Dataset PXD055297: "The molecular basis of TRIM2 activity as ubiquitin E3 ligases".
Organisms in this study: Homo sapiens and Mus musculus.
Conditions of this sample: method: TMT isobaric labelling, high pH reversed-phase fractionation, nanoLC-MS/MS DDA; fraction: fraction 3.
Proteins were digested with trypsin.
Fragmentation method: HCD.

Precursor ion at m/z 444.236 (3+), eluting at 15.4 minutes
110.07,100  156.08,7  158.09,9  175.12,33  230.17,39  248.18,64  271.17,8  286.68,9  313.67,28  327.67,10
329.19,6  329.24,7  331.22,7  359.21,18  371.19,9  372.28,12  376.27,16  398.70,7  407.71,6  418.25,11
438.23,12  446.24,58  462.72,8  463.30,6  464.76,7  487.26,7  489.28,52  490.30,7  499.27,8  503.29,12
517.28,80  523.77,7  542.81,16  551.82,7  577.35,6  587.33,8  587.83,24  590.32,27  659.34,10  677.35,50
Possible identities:
1. [+229.1629]-ESAHSSNTLR (99%)
Mods: a TMT 6/10/11-plex tag on the N-terminus; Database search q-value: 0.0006; Protein match: Zinc finger protein 57 (Zfp57, Q8C6P8); Stretches of unproven order: N7-L9
Matched peaks:
110.07 imm. H
158.09 y1-NH3
175.12 y1
230.17 tag ion
271.17 y2-NH3
327.67 b4++
331.22 a1
359.21 b1
371.19 b5++
398.70 y7-H2O++
407.71 y7++
418.25 a2
438.23 p-H2O+++
446.24 b2
462.72 b7-H2O++
489.28 a3
499.27 b3-H2O
503.29 y4
517.28 b3
590.32 y5
659.34 y6-H2O
677.35 y6